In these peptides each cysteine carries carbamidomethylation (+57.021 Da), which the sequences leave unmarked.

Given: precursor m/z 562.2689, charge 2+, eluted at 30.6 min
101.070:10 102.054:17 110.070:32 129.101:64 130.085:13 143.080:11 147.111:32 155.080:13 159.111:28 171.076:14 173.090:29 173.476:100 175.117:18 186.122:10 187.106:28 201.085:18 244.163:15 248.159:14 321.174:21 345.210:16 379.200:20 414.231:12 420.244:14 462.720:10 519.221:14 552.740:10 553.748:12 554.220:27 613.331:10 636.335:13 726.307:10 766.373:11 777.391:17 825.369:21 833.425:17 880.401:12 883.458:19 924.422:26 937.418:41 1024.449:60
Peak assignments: y1 +K 147.111, y2 +T 248.159, y3 +M 379.200, y6 +SAV 636.335, y8 +DE 880.401, y9 +G 937.418, y10 +S 1024.449, b2 +VS 187.106, y1-H2O 129.101, y1-NH3 130.085, a2 159.111, p-NH3++ 553.748, immonium E 102.054
Rank 1: VSGDESAVMTK (prob. 99%)
Modifications: none
Calculated monoisotopic mass: 1122.5227 Da
Share of listed intensity explained: 40%
Bond coverage: 7 of 10
Neutral mass: 1122.523 Da
Stretches of unproven order: D4-E5, S6-V8
Likely interfering peptide: AEM(ox)EDLVSSK, charge 2, m/z 562.76; its peaks: b2 201.085, y3 321.174, y4 420.244, y7 777.391, y8 924.422

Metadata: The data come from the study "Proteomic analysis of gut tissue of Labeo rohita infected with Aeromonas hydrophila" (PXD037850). In terms of species, the sample is from Labeo rohita. Experimental condition: material: intestine tissue; treatment: vehicle (PBS injection); time: 48 hours post infection. Proteolysis was carried out with trypsin. Measured on Orbitrap Fusion (HCD).